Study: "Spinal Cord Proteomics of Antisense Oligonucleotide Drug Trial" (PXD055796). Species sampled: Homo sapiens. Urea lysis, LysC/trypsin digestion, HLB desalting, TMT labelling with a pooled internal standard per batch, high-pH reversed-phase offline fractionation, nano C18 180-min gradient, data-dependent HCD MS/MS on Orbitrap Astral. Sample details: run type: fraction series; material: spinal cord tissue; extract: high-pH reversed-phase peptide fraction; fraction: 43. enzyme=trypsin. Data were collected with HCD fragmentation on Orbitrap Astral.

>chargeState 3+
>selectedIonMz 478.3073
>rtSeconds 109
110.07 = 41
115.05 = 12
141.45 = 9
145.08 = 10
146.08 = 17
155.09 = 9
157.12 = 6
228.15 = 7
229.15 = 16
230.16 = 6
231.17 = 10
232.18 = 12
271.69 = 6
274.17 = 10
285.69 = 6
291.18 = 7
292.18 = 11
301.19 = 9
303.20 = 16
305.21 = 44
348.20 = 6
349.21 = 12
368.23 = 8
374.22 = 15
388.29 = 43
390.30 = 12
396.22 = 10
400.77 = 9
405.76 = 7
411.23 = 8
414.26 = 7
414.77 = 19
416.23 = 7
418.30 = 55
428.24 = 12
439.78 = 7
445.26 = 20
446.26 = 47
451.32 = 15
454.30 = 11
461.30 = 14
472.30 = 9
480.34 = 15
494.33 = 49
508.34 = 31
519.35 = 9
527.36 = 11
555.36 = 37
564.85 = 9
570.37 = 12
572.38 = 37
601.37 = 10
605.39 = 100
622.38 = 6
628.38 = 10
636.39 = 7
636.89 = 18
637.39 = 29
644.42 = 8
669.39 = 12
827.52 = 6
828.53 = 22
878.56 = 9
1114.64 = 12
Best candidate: (tmtpro)-LHNLISK(tmtpro)
Reliability: good
Molecular formula: C53[13C]14H115N13[15N]4O16 | Precursor mass error: -4.0 ppm | Explained intensity: 21% | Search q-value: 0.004 | Source protein: Transformation/transcription domain-associated protein (TRRAP, Q9Y4A5) | Position in protein: 3434-3440 | Protein's organism: Homo sapiens | Order not shown by the fragments: N3-S6
Ions assigned: 418.30 [b(1)]; 305.21 [intact tag]; 110.07 [imm. H]; 555.36 [b(2)]; 451.32 [y(1)]; 390.30 [a(1)]; 527.36 [a(2)]; 878.56 [y(5)]; 439.78 [y(5)++]